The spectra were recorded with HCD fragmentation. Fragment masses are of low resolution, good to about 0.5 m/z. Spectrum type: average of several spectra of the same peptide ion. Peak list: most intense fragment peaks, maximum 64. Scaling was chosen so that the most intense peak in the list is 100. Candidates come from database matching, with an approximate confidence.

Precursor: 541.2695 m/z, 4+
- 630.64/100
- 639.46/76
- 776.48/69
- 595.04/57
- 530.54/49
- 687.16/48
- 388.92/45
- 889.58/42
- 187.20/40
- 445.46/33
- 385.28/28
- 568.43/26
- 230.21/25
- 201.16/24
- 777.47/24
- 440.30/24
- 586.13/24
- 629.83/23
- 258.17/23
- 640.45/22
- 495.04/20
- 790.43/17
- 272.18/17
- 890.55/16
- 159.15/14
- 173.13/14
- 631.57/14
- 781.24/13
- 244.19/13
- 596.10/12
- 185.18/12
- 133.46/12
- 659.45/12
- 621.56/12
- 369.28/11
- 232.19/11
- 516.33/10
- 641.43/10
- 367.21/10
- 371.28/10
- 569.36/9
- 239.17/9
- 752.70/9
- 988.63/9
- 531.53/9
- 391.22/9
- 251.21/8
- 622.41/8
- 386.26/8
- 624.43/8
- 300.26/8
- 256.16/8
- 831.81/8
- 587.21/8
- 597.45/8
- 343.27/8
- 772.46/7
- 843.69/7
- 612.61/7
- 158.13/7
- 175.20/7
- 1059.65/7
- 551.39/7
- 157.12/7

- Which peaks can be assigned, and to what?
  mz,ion
175.20,y1
232.19,y2
369.28,y3
185.18,y3(2+)
440.30,y4
568.43,y5
639.46,y6
776.48,y7
388.92,y7(2+)
889.58,y8
445.46,y8(2+)
988.63,y9
495.04,y9(2+)
1059.65,y10
530.54,y10(2+)
595.04,y11(2+)
630.64,y12(2+)
687.16,y13(2+)
752.70,y14(2+)
781.24,y15(2+)
831.81,y16(2+)
258.17,b2
659.45,b6
790.43,b7
157.12,y1-H2O
158.13,y1-NH3
551.39,y5-NH3
230.21,a2
621.56,y12-H2O(2+) or y6-H2O
159.15,Imm-W
569.36,y5+i
640.45,y6+i
777.47,y7+i
890.55,y8+i

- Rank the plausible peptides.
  {"AWQDTGMLAEAVLHAQAHGR": "near certain, 99%"}

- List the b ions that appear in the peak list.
  b2, b6 and b7.

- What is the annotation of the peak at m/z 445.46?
  Peak m/z 445.46 -> y8(2+): the last 8 residues (LHAQAHGR), charge 2+.

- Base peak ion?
  The peak at m/z 630.64 belongs to y12(2+), i.e. the last 12 residues (AEAVLHAQAHGR), charge 2+.

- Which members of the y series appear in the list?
  y1, y2, y3, y4, y5, y6, y7, y8, y9, y10, y11, y12, y13, y14, y15 and y16.